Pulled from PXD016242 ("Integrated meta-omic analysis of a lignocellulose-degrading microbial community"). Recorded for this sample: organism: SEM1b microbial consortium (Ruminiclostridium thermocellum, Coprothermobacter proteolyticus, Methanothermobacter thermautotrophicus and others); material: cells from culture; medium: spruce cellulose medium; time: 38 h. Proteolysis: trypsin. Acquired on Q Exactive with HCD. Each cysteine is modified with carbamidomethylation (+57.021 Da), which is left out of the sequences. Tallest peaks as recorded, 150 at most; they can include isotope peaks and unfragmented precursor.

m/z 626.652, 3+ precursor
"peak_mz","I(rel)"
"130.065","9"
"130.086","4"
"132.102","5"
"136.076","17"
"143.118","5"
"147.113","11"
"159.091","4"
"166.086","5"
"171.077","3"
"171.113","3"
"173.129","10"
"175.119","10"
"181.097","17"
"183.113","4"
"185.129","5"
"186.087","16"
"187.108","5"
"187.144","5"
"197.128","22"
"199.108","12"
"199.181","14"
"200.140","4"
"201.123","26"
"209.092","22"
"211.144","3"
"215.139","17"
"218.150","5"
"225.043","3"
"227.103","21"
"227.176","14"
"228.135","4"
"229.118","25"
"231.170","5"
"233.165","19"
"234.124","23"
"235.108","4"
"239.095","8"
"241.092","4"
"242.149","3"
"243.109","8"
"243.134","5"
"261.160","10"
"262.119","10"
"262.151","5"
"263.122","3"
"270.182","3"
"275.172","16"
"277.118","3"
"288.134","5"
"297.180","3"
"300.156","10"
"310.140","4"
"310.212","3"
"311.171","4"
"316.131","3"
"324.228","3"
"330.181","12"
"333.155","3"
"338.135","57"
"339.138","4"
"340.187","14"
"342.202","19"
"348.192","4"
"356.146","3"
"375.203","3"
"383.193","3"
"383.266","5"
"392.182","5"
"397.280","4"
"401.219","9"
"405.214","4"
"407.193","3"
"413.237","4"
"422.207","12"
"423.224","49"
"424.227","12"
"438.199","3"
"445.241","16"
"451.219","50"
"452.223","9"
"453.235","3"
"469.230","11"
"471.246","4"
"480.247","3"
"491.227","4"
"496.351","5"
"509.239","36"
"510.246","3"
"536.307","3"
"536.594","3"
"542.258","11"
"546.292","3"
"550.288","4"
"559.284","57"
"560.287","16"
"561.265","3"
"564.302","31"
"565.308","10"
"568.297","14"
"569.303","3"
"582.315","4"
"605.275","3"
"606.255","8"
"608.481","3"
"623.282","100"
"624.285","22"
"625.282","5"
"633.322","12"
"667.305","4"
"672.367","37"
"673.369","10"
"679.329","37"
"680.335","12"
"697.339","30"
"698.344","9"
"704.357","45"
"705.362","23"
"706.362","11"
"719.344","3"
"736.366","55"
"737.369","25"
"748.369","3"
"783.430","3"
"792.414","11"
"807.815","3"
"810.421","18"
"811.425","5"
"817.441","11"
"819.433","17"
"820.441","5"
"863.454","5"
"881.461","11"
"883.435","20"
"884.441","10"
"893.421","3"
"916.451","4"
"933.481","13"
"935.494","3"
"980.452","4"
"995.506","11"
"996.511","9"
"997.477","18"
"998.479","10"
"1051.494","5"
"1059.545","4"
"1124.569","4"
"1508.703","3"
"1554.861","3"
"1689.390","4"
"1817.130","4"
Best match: EPEIIDLANFLNSM[Oxidation]GAK (99%)
Mods: oxidation on M14 | Formula: C82H132N20O28S | Monoisotopic mass: 1876.9241 Da | Explained intensity: 71% | Bond coverage: 15 of 16 | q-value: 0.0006 | Source protein: UDP-N-acetylglucosamine 1-carboxyvinyltransferase (murAA, F4LR45) | Organism: Tepidanaerobacter acetatoxydans | Observed mass: 1876.934 Da | Order not shown by the fragments: E1-P2
Assignments: y6 (623.282), b3-H2O (338.135), y6-CH4SO (559.284), y7 (736.366), b4-H2O (451.219), b6-H2O (679.329), y7-CH4SO (672.367), y5 (509.239), b5-H2O (564.302), b6 (697.339), y2-NH3 (201.123), y7 13C (737.369), internal ID (229.118), internal NF-CO (234.124), y6 13C (624.285), b2-H2O (209.092), b2 (227.103), y8 (883.435), internal FL-CO (233.165), internal IID (342.202), y9 (997.477), b7 (810.421), y8-CH4SO (819.433), internal EI-CO (215.139), y6-CH4SO 13C (560.287), y3 (275.172), internal AN (186.087), y5-CH4SO (445.241), internal II-CO (199.181), internal PEI (340.187), internal II (227.176), internal PEIID (568.297), y9-CH4SO (933.481), y4 (422.207), b6-H2O 13C (680.335), a2 (199.108), y1 (147.113), b7-H2O (792.414), b4 (469.230), b9 (995.506), b8 (881.461), internal FL (261.160), internal NF (262.119), y8 13C (884.441), b5-H2O 13C (565.308), internal DLA (300.156), y7-CH4SO 13C (673.369), y9 13C (998.479), b4-H2O 13C (452.223), b9 13C (996.511), b6 13C (698.344), y6-NH3 (606.255), internal EI (243.134), y8-CH4SO 13C (820.441), y10-NH3 (1051.494), b7 13C (811.425), internal LA (185.129), b8-H2O (863.454), y2 (218.150), y2-H2O (200.140), y5-H2O (491.227), internal EIID (471.246), b10-H2O (1124.569), y9-NH3 (980.452), b5 (582.315), b3-H2O 13C (339.138), internal LN (228.135), internal IDLA (413.237), y1-NH3 (130.086), y5 13C (510.246), y6-H2O (605.275), internal PEIID 13C (569.303), b3 (356.146), y7-NH3 (719.344), internal NF 13C (263.122), internal ANF (333.155), internal NFL (375.203)